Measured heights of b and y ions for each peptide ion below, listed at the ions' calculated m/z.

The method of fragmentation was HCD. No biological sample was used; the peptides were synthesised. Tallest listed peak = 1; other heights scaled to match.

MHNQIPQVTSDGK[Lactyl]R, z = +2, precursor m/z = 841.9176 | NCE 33
[175.119,0.038] <y1>
[269.107,0.308] <b2>
[383.150,0.118] <b3>
[432.257,0.231] <y3>
[511.208,0.258] <b4>
[530.275,0.016] <y9(2+)>
[624.292,0.137] <b5>
[634.315,0.021] <y5>
[735.363,0.043] <y6>
[776.397,0.013] <y13(2+)>
[834.432,0.029] <y7>
[962.490,0.022] <y8>
[1059.543,1.000] <y9>
[1172.627,0.119] <y10>
[1300.686,0.068] <y11>
[1414.729,0.188] <y12>

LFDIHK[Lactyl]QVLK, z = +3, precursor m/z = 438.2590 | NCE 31
[147.113,0.580] <y1>
[244.166,0.014] <y4(2+)>
[260.197,0.283] <y2>
[261.160,0.109] <b2>
[313.668,0.008] <b5(2+)>
[359.265,0.090] <y3>
[376.187,0.041] <b3>
[412.753,0.736] <y6(2+)>
[413.727,0.022] <b6(2+)>
[469.295,0.654] <y7(2+)>
[487.324,0.132] <y4>
[526.809,0.670] <y8(2+)>
[583.832,0.022] <b9(2+)>
[600.343,1.000] <y9(2+)>
[626.330,0.004] <b5>
[687.440,0.401] <y5>
[824.499,0.260] <y6>
[826.446,0.002] <b6>
[937.583,0.052] <y7>
[1052.610,0.044] <y8>
[1053.573,0.065] <b8>

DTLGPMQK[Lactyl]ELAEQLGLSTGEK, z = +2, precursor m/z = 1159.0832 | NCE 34
[147.113,0.319] <y1>
[217.082,0.251] <b2>
[276.155,0.165] <y2>
[330.166,0.168] <b3>
[333.177,0.218] <y3>
[434.225,0.342] <y4>
[521.257,0.954] <y5>
[615.281,0.184] <b6>
[634.341,0.238] <y6>
[691.362,1.000] <y7>
[804.446,0.497] <y8>
[932.505,0.317] <y9>
[1061.547,0.479] <y10>
[1132.584,0.509] <y11>
[1245.668,0.432] <y12>
[1374.711,0.375] <y13>

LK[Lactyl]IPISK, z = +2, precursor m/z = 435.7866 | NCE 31
[147.113,0.398] <y1>
[234.145,0.049] <y2>
[314.207,0.567] <b2>
[347.229,0.101] <y3>
[379.245,0.097] <y6(2+)>
[427.292,0.163] <b3>
[444.282,1.000] <y4>
[524.344,0.029] <b4>
[557.366,0.943] <y5>
[757.482,0.478] <y6>

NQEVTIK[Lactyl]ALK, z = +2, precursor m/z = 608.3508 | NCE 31
[147.113,1.000] <y1>
[243.109,0.713] <b2>
[260.197,0.174] <y2>
[331.234,0.164] <y3>
[372.151,0.246] <b3>
[471.220,0.081] <b4>
[531.350,0.216] <y4>
[644.434,0.099] <y5>
[745.482,0.308] <y6>
[844.550,0.408] <y7>
[956.505,0.006] <b8>
[973.593,0.338] <y8>
[1101.651,0.036] <y9>

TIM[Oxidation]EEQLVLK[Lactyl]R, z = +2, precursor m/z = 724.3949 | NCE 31
[175.119,1.000] <y1>
[215.139,0.467] <b2>
[362.174,0.154] <b3>
[375.235,0.311] <y2>
[488.319,0.422] <y3>
[491.217,0.050] <b4>
[587.388,0.563] <y4>
[617.329,0.096] <y9(2+)>
[620.260,0.140] <b5>
[700.472,0.229] <y5>
[828.530,0.444] <y6>
[957.573,0.292] <y7>
[960.471,0.039] <b8>
[1086.615,0.191] <y8>
[1233.651,0.247] <y9>
[1273.671,0.054] <b10>